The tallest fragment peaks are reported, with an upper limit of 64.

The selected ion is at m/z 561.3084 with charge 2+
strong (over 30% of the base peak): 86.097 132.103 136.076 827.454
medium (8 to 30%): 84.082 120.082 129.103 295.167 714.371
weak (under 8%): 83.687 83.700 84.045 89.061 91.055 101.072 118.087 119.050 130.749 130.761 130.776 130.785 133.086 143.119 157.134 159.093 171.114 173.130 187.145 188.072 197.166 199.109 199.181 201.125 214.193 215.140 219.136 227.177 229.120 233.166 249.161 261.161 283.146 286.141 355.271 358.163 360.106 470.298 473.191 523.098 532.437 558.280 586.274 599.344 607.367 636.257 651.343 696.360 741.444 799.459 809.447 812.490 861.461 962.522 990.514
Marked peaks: 132.10 y1 +I; 295.17 y2 +Y; 355.27 b3 +KIL; 470.30 b4 +D; 599.34 b5 +E; 714.37 b6 +D; 827.45 b7 +L; 990.51 b8 +Y; 696.36 b6-H2O; 809.45 b7-H2O; 214.19 a2; 799.46 a7; 962.52 a8; 199.18 internal IL-CO; 201.13 internal LD-CO; 227.18 internal IL; 229.12 internal LD; 358.16 internal LDE; 360.11 internal DED; 473.19 internal LDED; 84.05 imm E-H2O; 84.08 imm K-NH3; 86.10 imm L/I; 136.08 imm Y
Peptide matches:
* KILDEDLYI	confident
Chemical formula: C52H84N10O17
Mass error: +0.6 ppm
From protein: RecQ-like DNA helicase BLM (BLM, P54132)
Organism: Homo sapiens
Precursor neutral mass: 1120.602 Da
Residues whose order the peaks leave open: K1-L3

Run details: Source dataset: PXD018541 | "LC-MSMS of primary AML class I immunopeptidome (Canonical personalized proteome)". Species: Homo sapiens. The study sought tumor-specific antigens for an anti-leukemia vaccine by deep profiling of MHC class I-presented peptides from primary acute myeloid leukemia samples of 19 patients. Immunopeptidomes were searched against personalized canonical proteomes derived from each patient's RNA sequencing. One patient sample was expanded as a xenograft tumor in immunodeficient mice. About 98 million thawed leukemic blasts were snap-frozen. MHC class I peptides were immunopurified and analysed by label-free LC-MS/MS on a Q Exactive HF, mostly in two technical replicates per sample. Experimental condition: material: leukemic blasts; clinical group: acute myeloid leukemia; extract: MHC class I peptides. Protease digestion: not performed. Acquired on Q Exactive HF.